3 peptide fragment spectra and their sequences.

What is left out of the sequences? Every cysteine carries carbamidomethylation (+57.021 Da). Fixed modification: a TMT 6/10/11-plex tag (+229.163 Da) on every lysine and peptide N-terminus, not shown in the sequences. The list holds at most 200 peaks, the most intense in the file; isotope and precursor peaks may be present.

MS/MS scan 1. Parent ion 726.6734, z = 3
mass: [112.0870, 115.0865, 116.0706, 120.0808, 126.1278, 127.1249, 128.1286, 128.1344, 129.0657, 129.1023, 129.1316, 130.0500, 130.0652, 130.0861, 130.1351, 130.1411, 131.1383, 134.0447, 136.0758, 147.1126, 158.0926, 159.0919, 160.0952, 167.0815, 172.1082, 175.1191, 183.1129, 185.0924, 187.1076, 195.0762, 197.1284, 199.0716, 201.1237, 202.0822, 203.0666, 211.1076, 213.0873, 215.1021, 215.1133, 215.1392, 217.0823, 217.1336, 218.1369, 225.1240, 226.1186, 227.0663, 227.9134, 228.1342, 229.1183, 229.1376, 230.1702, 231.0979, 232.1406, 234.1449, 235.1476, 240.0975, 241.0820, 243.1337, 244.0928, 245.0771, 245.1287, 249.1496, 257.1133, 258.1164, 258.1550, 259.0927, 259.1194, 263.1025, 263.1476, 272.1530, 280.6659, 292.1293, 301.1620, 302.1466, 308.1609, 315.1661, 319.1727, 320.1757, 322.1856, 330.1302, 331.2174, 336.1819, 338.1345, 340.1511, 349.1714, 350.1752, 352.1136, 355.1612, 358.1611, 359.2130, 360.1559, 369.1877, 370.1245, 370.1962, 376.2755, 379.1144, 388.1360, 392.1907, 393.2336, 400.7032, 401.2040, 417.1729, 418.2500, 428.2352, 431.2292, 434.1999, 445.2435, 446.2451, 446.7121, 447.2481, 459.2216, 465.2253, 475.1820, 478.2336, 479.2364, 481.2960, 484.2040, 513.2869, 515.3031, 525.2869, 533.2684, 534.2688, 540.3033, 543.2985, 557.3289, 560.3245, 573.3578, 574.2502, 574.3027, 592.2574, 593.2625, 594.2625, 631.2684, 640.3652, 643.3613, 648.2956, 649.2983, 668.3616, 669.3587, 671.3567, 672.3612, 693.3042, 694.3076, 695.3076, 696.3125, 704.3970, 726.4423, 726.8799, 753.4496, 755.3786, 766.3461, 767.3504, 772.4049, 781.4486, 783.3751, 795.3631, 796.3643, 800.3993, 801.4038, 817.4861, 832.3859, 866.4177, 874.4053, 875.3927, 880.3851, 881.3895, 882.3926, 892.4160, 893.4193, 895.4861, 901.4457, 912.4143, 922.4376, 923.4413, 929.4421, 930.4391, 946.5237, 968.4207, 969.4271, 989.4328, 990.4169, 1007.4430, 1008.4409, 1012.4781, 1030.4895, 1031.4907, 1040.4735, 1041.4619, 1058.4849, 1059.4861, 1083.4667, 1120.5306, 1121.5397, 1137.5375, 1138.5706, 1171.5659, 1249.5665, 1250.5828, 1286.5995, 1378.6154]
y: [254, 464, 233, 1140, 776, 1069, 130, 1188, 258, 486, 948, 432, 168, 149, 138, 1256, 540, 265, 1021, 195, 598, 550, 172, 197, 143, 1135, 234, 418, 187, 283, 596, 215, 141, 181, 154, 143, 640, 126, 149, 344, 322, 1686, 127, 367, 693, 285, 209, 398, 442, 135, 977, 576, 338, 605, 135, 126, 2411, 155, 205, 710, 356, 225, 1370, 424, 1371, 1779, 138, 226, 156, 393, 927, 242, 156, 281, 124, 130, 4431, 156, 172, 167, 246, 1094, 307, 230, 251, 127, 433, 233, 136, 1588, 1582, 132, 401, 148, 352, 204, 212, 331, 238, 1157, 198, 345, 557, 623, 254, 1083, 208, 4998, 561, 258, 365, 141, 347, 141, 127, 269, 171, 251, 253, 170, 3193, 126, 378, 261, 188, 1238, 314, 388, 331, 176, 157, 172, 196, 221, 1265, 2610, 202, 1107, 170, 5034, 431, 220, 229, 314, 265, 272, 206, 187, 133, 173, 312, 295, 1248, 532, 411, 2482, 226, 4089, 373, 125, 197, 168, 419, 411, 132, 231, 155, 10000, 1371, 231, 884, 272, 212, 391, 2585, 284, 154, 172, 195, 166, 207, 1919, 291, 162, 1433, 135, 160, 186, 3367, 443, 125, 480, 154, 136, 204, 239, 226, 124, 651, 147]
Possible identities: {"ESPQEEEIDPFDVDSGR": "99%"}
Formula: C89[13C]4H141N22[15N]O37; Taxon: Homo sapiens; Neutral mass: 2176.998 Da
Interpreted peaks: 892.4160 -> y8; 671.3567 -> b4; 446.2451 -> b2; 319.1727 -> y3; 800.3993 -> b5; 1058.4849 -> b7; 533.2684 -> y5; 648.2956 -> y6; 929.4421 -> b6; 795.3631 -> y7; 241.0820 -> int. EE-H2O; 1007.4430 -> y9; 259.0927 -> int. EE; 217.1336 -> int. PF-CO; 359.2130 -> b1; 360.1559 -> int. DPF; 1030.4895 -> a7; 893.4193 -> y8 M+1; 643.3613 -> a4; 130.1411 -> tag reporter; 772.4049 -> a5; 128.1344 -> tag reporter; 120.0808 -> imm(F); 175.1191 -> y1; 434.1999 -> y4; 127.1249 -> tag reporter; 230.1702 -> whole tag; 129.1316 -> tag reporter; 901.4457 -> a6; 126.1278 -> tag reporter; 226.1186 -> int. PQ; 1286.5995 -> b9; 213.0873 -> int. DP; 428.2352 -> b2-H2O; 158.0926 -> y1-NH3; 231.0979 -> int. EE-CO; 446.7121 -> y8++; 418.2500 -> a2; 131.1383 -> tag reporter; 1120.5306 -> y10; 1059.4861 -> b7 M+1; 229.1183 -> int. ID; 672.3612 -> b4 M+1; 874.4053 -> y8-H2O; 185.0924 -> int. SP; 875.3927 -> y8-NH3; 783.3751 -> b5-NH3; 370.1245 -> int. EEE-H2O; 574.2502 -> int. PFDVD; 801.4038 -> b5 M+1; 225.1240 -> int. EI-H2O; 459.2216 -> int. PFDV; 245.1287 -> int. PF; 475.1820 -> int. DPFD; 417.1729 -> y4-NH3; 215.1392 -> int. EI-CO; 232.1406 -> y2; 1008.4409 -> y9 M+1; 930.4391 -> b6 M+1; 302.1466 -> y3-NH3; 912.4143 -> b6-NH3; 543.2985 -> b3; 447.2481 -> b2 M+1; 112.0870 -> imm(R-NH3); 515.3031 -> a3; 331.2174 -> a1; 1171.5659 -> b8; 355.1612 -> int. PQE; 340.1511 -> int. EID-H2O; 263.1025 -> int. FD; 1249.5665 -> y11; 796.3643 -> y7 M+1; 388.1360 -> int. EEE; 990.4169 -> y9-NH3; 649.2983 -> y6 M+1; 167.0815 -> int. SP-H2O; 631.2684 -> y6-NH3; 187.1076 -> int. DV-CO; 1041.4619 -> b7-NH3; 484.2040 -> int. PQEE; 525.2869 -> b3-H2O; 330.1302 -> int. DVD; 989.4328 -> y9-H2O; 1040.4735 -> b7-H2O; 320.1757 -> y3 M+1; 301.1620 -> y3-H2O; 243.1337 -> int. EI; 1121.5397 -> y10 M+1; 203.0666 -> int. DS; 215.1133 -> y2-NH3; 1378.6154 -> y12; 201.1237 -> int. ID-CO; 130.1351 -> tag reporter; 358.1611 -> int. EID; 1031.4907 -> a7 M+1; 128.1286 -> tag reporter; 218.1369 -> int. PF-CO M+1; 215.1021 -> int. DV; 534.2688 -> y5 M+1

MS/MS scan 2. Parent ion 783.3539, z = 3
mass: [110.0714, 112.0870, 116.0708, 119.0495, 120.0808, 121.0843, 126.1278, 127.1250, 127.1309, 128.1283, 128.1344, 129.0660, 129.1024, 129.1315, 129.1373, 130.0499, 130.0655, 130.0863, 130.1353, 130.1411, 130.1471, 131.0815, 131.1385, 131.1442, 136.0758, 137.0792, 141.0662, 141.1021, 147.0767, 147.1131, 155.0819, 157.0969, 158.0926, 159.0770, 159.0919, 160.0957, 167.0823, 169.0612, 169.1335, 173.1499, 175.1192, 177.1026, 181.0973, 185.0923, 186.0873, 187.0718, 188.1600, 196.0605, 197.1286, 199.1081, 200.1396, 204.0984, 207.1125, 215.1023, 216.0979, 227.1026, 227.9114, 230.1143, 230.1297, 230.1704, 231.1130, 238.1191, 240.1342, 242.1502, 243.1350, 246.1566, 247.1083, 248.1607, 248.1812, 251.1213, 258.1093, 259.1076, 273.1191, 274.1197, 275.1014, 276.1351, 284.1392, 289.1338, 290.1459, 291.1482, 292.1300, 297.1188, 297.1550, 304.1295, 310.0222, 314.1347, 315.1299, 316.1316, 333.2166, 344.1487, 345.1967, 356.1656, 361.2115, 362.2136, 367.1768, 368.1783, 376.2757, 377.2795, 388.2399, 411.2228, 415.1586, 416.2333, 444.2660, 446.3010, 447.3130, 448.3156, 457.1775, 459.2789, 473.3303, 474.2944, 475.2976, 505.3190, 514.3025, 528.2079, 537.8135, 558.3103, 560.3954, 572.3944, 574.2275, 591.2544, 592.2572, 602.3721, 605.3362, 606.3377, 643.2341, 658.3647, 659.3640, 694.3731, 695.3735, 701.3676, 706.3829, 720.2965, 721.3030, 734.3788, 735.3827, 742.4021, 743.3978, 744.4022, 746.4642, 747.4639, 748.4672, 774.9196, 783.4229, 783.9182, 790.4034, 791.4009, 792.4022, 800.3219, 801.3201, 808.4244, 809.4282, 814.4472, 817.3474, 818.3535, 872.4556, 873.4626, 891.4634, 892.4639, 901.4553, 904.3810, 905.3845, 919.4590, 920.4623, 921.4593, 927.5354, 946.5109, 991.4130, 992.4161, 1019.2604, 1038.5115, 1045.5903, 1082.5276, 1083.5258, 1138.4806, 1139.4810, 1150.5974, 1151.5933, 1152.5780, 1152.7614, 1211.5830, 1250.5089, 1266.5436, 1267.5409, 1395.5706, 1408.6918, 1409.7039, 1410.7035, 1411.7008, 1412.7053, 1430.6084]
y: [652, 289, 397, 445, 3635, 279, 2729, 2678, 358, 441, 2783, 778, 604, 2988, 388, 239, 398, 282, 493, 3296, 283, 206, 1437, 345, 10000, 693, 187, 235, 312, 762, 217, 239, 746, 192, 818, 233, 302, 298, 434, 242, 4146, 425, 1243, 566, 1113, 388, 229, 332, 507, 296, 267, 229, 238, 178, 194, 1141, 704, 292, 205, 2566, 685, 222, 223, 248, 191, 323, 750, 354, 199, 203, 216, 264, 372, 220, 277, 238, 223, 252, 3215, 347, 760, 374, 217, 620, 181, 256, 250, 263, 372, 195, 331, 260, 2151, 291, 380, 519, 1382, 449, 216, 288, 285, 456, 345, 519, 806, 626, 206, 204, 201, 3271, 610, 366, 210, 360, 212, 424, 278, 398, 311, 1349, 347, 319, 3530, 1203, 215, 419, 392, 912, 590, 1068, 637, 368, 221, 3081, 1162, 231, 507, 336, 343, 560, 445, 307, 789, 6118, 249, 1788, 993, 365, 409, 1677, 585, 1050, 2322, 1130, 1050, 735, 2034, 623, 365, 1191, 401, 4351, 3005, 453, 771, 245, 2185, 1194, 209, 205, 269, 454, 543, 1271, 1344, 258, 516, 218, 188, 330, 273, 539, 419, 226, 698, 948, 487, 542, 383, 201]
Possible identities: {"MIMEGQYQFSSPEWDDR": "99%"}
Formula: C100[13C]4H151N24[15N]O33S2; Taxon: Homo sapiens; Neutral mass: 2347.040 Da
Interpreted peaks: 136.0758 -> imm(Y); 919.4590 -> b6; 175.1192 -> y1; 120.0808 -> imm(F); 605.3362 -> b3; 130.1411 -> tag reporter; 474.2944 -> b2; 290.1459 -> y2; 734.3788 -> b4; 920.4623 -> b6 M+1; 129.1315 -> tag reporter; 128.1344 -> tag reporter; 126.1278 -> tag reporter; 127.1250 -> tag reporter; 230.1704 -> whole tag; 817.3474 -> y6; 991.4130 -> y8; 361.2115 -> b1; 891.4634 -> a6; 791.4009 -> b5; 131.1385 -> tag reporter; 591.2544 -> y4; 1139.4810 -> y9 M+1; 1138.4806 -> y9; 606.3377 -> b3 M+1; 992.4161 -> y8 M+1; 904.3810 -> y7; 735.3827 -> b4 M+1; 227.1026 -> int. PE; 818.3535 -> y6 M+1; 186.0873 -> int. GQ; 792.4022 -> b5 M+1; 159.0919 -> imm(W); 292.1300 -> int. QY; 158.0926 -> y1-NH3; 137.0792 -> imm(Y) M+1; 706.3829 -> a4; 892.4639 -> a6 M+1; 475.2976 -> b2 M+1; 185.0923 -> int. SP; 1083.5258 -> b7 M+1; 1266.5436 -> y10; 446.3010 -> a2; 130.1353 -> tag reporter; 1082.5276 -> b7; 921.4593 -> b6 M+2; 128.1283 -> tag reporter; 1267.5409 -> y10 M+1; 905.3845 -> y7 M+1; 129.1373 -> tag reporter; 187.0718 -> int. EG; 297.1188 -> int. EGQ-H2O; 273.1191 -> y2-NH3; 333.2166 -> a1; 720.2965 -> y5; 901.4553 -> b6-H2O; 800.3219 -> y6-NH3; 528.2079 -> int. PEWD; 127.1309 -> tag reporter; 592.2572 -> y4 M+1; 291.1482 -> y2 M+1; 131.1442 -> tag reporter; 574.2275 -> y4-NH3; 167.0823 -> int. SP-H2O; 169.0612 -> int. EG-H2O; 199.1081 -> int. PE-CO; 362.2136 -> b1 M+1; 112.0870 -> imm(R-NH3); 130.1471 -> tag reporter; 121.0843 -> imm(F) M+1; 316.1316 -> int. EW; 314.1347 -> int. SPE; 315.1299 -> int. EGQ; 157.0969 -> int. SP-CO; 276.1351 -> int. QF; 160.0957 -> imm(W) M+1; 721.3030 -> y5 M+1; 643.2341 -> int. PEWDD; 159.0770 -> int. EG-CO

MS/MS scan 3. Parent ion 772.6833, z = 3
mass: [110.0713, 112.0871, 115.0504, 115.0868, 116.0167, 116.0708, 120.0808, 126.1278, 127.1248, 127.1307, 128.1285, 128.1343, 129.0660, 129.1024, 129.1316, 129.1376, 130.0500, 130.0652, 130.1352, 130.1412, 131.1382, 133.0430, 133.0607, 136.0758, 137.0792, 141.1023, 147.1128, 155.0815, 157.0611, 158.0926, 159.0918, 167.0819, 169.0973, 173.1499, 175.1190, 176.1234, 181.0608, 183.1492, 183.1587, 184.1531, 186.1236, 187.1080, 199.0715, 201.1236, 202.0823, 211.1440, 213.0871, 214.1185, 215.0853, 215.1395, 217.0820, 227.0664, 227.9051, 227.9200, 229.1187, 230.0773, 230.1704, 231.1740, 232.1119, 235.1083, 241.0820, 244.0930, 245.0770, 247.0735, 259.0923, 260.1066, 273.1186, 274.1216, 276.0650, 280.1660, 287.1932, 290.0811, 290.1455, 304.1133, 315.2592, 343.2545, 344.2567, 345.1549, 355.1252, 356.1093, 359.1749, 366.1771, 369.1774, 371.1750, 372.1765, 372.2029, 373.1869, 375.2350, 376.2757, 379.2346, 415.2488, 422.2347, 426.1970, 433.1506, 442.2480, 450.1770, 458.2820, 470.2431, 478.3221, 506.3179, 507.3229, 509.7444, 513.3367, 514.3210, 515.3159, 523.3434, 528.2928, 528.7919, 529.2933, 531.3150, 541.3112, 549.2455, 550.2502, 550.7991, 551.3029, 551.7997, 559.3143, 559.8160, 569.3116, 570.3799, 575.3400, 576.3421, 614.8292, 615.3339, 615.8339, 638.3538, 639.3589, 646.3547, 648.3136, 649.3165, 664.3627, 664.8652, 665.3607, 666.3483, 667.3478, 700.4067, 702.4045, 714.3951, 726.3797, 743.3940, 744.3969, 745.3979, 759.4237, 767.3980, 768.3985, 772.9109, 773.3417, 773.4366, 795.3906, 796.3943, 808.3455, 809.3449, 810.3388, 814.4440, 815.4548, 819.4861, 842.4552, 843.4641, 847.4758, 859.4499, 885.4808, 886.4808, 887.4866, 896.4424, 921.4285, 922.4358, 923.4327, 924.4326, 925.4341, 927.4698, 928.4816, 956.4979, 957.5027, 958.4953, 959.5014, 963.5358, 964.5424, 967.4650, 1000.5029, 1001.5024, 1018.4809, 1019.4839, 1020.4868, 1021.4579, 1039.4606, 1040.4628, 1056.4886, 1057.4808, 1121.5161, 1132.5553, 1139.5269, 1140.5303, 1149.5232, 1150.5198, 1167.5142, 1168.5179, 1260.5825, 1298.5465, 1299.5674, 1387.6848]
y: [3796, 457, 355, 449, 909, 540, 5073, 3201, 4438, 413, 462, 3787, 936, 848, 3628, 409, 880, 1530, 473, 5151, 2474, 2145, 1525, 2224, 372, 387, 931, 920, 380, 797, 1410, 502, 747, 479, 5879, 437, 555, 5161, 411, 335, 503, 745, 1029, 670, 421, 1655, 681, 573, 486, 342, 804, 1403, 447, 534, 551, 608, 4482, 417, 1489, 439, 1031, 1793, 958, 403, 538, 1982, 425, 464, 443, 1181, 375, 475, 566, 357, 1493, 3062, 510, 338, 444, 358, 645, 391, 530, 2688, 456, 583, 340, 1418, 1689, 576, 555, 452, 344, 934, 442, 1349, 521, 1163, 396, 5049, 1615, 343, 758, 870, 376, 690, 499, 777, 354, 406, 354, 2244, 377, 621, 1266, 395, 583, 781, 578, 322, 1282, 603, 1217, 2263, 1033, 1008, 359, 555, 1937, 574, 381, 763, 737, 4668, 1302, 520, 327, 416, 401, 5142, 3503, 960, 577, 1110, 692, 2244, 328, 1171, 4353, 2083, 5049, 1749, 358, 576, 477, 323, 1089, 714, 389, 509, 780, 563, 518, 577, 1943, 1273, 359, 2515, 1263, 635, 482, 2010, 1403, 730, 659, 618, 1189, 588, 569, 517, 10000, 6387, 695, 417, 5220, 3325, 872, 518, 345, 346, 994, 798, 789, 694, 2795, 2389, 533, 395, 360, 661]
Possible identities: {"LYCEEDQMPICVVCDR": "99%"}
Formula: C93[13C]4H155N24[15N]O32S4; Taxon: Homo sapiens; Neutral mass: 2315.028 Da
Interpreted peaks: 1018.4809 -> y8; 1019.4839 -> y8 M+1; 175.1190 -> y1; 1039.4606 -> b6; 183.1492 -> int. PI-CO; 130.1412 -> tag reporter; 506.3179 -> b2; 808.3455 -> y6; 666.3483 -> b3; 230.1704 -> whole tag; 127.1248 -> tag reporter; 795.3906 -> b4; 128.1343 -> tag reporter; 129.1316 -> tag reporter; 1040.4628 -> b6 M+1; 126.1278 -> tag reporter; 343.2545 -> b1; 1167.5142 -> b7; 371.1750 -> int. PIC; 924.4326 -> b5; 131.1382 -> tag reporter; 1168.5179 -> b7 M+1; 549.2455 -> y4; 136.0758 -> imm(Y); 133.0430 -> imm(C(cam)); 796.3943 -> b4 M+1; 260.1066 -> int. QM; 921.4285 -> y7; 648.3136 -> y5; 244.0930 -> int. DQ; 809.3449 -> y6 M+1; 211.1440 -> int. PI; 507.3229 -> b2 M+1; 315.2592 -> a1; 232.1119 -> int. QM-CO; 227.0664 -> int. ED-H2O; 450.1770 -> y3; 667.3478 -> b3 M+1; 922.4358 -> y7 M+1; 925.4341 -> b5 M+1; 470.2431 -> int. QMPI; 767.3980 -> a4; 241.0820 -> int. EE-H2O; 638.3538 -> a3; 1139.5269 -> a7; 245.0770 -> int. ED; 433.1506 -> y3-NH3; 217.0820 -> int. ED-CO; 1140.5303 -> a7 M+1; 158.0926 -> y1-NH3; 1149.5232 -> y9; 1020.4868 -> y8 M+2; 1150.5198 -> y9 M+1; 768.3985 -> a4 M+1; 359.1749 -> int. CVV; 569.3116 -> int. PICVV; 896.4424 -> a5; 649.3165 -> y5 M+1; 290.1455 -> y2; 259.0923 -> int. EE; 344.2567 -> b1 M+1; 290.0811 -> int. CE; 130.1352 -> tag reporter; 274.1216 -> int. IC; 128.1285 -> tag reporter; 112.0871 -> imm(R-NH3); 372.1765 -> int. PIC M+1; 276.0650 -> int. CD; 176.1234 -> y1 M+1; 273.1186 -> y2-NH3; 231.1740 -> whole tag M+1; 1021.4579 -> b6-H2O; 127.1307 -> tag reporter; 129.1376 -> tag reporter; 478.3221 -> a2; 550.2502 -> y4 M+1; 137.0792 -> imm(Y) M+1; 639.3589 -> a3 M+1; 923.4327 -> y7 M+2; 509.7444 -> y8++; 184.1531 -> int. PI-CO M+1

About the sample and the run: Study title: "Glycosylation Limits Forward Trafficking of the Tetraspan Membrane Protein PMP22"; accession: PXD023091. organism=Homo sapiens. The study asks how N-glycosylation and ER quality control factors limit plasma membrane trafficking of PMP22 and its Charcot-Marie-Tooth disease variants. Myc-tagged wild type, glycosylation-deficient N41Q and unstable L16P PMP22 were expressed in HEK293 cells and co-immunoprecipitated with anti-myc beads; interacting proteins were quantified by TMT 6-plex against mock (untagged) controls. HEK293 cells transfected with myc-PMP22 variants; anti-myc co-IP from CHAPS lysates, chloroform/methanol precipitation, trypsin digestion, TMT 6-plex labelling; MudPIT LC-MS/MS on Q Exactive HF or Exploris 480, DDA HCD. The sample: strain: HEK293; material: cell lysate; treatment: anti-myc co-immunoprecipitation (PMP22 bait); extract: anti-myc immunoprecipitate; method: TMT 6-plex, MudPIT LC-MS/MS. Protease: trypsin. For these spectra the fragmentation method was HCD.